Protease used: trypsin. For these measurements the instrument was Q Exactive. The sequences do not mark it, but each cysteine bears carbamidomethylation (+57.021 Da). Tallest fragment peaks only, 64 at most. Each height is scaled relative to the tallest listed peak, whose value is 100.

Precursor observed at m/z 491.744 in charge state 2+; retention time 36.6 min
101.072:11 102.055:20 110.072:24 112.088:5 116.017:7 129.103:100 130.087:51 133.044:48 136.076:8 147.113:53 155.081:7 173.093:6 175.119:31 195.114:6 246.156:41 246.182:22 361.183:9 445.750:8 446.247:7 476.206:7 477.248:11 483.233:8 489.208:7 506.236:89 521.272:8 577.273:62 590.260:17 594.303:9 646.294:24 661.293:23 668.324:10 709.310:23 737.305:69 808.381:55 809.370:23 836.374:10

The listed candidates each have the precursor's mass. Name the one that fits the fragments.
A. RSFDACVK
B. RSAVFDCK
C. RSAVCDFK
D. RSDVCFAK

A, i.e. RSFDACVK. How many b and y ions match? 7 for A, 2 for B, 2 for C and 2 for D.

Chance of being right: 0.98
Ions assigned: immonium R-17 = 112.088, y1-18 = 129.103, y1-17 = 130.087, immonium C(cam) = 133.044, y1 = 147.113, y2 = 246.182, y4 = 477.248, p-17(2+) = 483.233, b4-17 = 489.208, b4 = 506.236, b5 = 577.273, a6 = 709.310, b6 = 737.305, a7 = 808.381, b7 = 836.374